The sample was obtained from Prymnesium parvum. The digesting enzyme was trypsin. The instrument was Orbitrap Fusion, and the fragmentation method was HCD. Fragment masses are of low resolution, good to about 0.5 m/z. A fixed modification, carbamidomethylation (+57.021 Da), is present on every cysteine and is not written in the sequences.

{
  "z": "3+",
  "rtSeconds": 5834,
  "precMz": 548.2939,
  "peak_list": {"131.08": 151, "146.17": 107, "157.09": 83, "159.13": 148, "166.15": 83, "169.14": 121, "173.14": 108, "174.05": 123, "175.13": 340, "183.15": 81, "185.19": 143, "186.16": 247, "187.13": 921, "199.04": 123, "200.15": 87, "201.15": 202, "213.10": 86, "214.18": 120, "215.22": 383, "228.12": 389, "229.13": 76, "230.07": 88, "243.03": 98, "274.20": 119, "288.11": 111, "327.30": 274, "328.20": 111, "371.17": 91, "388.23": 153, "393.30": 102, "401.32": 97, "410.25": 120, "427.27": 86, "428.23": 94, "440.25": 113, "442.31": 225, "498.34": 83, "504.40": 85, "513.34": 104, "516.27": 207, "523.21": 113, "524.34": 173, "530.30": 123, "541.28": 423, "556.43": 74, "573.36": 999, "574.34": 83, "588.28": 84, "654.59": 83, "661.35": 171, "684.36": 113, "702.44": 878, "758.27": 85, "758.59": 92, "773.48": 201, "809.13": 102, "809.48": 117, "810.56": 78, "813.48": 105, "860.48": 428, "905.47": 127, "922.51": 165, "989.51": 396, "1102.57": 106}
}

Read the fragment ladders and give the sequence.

In neutral form, the 3+ precursor at m/z 548.2939 has a mass of 1641.860 Da.

y series read C-terminus first; origin at water plus a proton (19.018):
y1 175.13: +156.11 = R
y2 274.20: +99.07 = V
y3 388.23: +114.03 = N
y4 516.27: +128.04 = K/Q
y5 573.36: +57.09 = G
y6 702.44: +129.08 = E
y7 773.48: +71.04 = A
y8 860.48: +87.00 = S
y9 989.51: +129.03 = E
y10 1102.57: +113.06 = L/I
Whole peptide (MH+) minus the last y ion: 540.30 = a gap, left open

For the b series, read from the N-terminus and start from a proton (1.007):
b2 215.22: +214.21 = tentatively D + V, or L/I + T, order unknown
b4 442.31: +227.09 = tentatively A + R, or K/Q + V, or L/I + N, order unknown
b5 541.28: +98.97 = V
b6 654.59: +113.31 = L/I

Partial sequence: [gap 214.21][gap 227.09]VLESAEG(K/Q)NVR. Each L may be isoleucine.

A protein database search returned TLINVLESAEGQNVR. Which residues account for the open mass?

TL weighs 214.132, for the gap of 214.21.
IN weighs 227.127, for the gap of 227.09.
Total: 1641.869 Da calculated, 1641.860 Da from the precursor.

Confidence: 99%
Interpreted peaks: 175.13 y1 | 274.20 y2 | 388.23 y3 | 516.27 y4 | 573.36 y5 | 702.44 y6 | 773.48 y7 | 860.48 y8 | 989.51 y9 | 1102.57 y10 | 215.22 b2 | 442.31 b4 | 541.28 b5 | 654.59 b6 | 498.34 y4-H2O | 556.43 y5-NH3 | 684.36 y6-H2O | 524.34 b5-NH3 | 187.13 a2 | 513.34 a5 | 574.34 y5 isotope